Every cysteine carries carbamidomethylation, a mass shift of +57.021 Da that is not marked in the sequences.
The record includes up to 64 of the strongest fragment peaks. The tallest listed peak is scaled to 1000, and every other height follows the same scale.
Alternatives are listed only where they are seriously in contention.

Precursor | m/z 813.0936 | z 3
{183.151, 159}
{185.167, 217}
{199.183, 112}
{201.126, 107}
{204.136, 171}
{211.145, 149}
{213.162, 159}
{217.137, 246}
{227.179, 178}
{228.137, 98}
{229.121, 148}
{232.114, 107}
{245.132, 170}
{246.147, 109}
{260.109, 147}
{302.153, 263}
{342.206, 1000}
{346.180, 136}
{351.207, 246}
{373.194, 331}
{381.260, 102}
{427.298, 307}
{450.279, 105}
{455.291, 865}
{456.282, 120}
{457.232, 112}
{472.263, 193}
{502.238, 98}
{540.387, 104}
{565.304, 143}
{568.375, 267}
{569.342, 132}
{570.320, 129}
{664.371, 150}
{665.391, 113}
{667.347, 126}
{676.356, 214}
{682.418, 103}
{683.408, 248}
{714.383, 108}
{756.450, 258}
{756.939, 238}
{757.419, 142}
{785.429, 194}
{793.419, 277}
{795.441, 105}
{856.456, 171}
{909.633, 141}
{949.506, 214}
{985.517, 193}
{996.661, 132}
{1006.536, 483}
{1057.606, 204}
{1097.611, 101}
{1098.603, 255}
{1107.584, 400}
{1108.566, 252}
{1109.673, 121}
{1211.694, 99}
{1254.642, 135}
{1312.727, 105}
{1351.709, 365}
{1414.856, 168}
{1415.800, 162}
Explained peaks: 204.136 -> y2 +GK, 351.207 -> y3 +F, 450.279 -> y4 +V, 565.304 -> y5 +D, 664.371 -> y6 +V, 793.419 -> y7 +E, 949.506 -> y9 +GV, 1006.536 -> y10 +G, 1107.584 -> y11 +T, 1254.642 -> y12 +F, 1351.709 -> y13 +P, 676.356 -> y13^2+, 213.162 -> b2 +IV, 373.194 -> b3 +C, 472.263 -> b4 +V, 714.383 -> b6 +IE, 785.429 -> b7 +A, 856.456 -> b8 +A, 985.517 -> b9 +E, 667.347 -> y13-18^2+, 185.167 -> a2, 342.206 -> internal VIE, 346.180 -> internal TPF, 502.238 -> internal CVIE
Peptide call: IVCVIEAAETPFTGGVEVDVFGK
Match confidence: secure, 99%
Alternatives: none found
Molecular formula: C110H173N25O35S; Mass error: +14.1 ppm; Matched intensity: 45%; Cleavages seen: 18 of 22; Source protein: Plexin-B2 (PLXNB2, O15031)

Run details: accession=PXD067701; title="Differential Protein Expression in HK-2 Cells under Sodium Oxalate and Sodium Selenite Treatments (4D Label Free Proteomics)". Species sampled: Homo sapiens. Peptides were generated by digestion with trypsin. Instrument and fragmentation method: Q Exactive, HCD.